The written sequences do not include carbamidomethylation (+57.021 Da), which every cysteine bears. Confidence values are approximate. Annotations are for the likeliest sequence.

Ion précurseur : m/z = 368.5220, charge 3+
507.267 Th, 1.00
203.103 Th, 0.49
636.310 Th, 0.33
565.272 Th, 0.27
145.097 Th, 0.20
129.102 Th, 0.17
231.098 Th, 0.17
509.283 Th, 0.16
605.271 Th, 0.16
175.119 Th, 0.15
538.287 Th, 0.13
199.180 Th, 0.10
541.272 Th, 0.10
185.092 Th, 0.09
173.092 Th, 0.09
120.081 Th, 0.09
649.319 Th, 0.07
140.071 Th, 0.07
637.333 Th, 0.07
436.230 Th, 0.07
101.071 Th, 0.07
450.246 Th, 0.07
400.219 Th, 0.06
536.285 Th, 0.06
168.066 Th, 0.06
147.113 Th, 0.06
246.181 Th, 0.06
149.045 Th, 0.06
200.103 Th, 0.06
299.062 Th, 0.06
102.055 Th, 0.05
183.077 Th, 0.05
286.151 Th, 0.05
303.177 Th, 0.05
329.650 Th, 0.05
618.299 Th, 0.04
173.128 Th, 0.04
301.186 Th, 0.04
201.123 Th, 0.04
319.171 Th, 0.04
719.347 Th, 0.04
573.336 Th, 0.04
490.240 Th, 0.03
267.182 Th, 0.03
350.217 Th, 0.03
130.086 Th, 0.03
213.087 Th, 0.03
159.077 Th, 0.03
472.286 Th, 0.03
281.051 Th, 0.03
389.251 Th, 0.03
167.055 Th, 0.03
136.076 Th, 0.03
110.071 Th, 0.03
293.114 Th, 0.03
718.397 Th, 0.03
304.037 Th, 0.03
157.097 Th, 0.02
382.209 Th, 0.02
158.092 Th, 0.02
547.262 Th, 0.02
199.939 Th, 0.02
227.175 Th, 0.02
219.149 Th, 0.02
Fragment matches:
  175.119 y1 +R
  605.271 y5
  157.097 b2 +VG
  400.219 b4 +DK
  158.092 y1-NH3
  541.272 y5-CH4SO
  382.209 b4-H2O
  129.102 a2
Best candidate: VGDKVPADM[Oxidation]R [0.90]
Modifications: oxidation on M9
Elemental formula: C45H78N14O16S
Monoisotopic mass: 1102.5441 Da
Bond coverage: 4 of 9
Precursor neutral mass: 1102.544 Da

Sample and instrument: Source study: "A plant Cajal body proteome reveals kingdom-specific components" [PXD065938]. This one is from Nicotiana benthamiana. Recorded for this sample: material: leaf nuclear fractions and isolated Cajal bodies; extract: fluorescence-activated sorted nuclei and particles, crosslink reversed; method: label-free, Orbitrap Exploris 480, top20 HCD; pooled peak list. The peptides result from digestion with trypsin. Note that fragments of known charge are reported as if singly charged.